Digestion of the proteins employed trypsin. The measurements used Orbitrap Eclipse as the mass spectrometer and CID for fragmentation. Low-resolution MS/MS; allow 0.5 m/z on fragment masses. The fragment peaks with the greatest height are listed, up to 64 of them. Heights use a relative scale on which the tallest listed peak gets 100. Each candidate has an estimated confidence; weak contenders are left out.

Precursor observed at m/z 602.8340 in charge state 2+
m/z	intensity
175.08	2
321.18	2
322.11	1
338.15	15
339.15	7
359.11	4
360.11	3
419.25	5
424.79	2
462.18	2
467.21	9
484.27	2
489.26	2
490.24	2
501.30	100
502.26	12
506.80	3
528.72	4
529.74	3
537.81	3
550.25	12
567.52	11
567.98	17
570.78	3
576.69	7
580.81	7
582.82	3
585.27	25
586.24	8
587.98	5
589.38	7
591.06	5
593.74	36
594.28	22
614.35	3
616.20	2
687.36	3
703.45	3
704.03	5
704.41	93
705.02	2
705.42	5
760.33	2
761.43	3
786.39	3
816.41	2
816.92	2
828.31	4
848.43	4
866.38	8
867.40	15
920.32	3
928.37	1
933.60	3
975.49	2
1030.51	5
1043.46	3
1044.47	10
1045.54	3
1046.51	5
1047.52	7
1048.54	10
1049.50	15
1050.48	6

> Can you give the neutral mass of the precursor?
The value is 1203.653 Da, the product of (m/z − 1.00728) and 2.

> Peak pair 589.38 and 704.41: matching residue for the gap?
The match is aspartate (D): gap 115.03, residue mass 115.03.

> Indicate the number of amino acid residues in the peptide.
9 residues long.

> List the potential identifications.
- (tmtpro)-NAVDGPTAR (confident)

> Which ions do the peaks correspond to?
175.08 (y1), 419.25 (b1), 484.27 (y5-NH3), 501.30 (y5), 502.26 (y5 isotope), 589.38 (b3), 593.74 (prec-H2O++), 687.36 (b4-NH3), 704.41 (b4), 761.43 (b5), 786.39 (y8), 1030.51 (b8)

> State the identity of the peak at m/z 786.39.
Ion: y8. m/z: 786.39. Corresponds to the last 8 residues (AVDGPTAR), charge 1+.

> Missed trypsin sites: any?
Zero missed sites.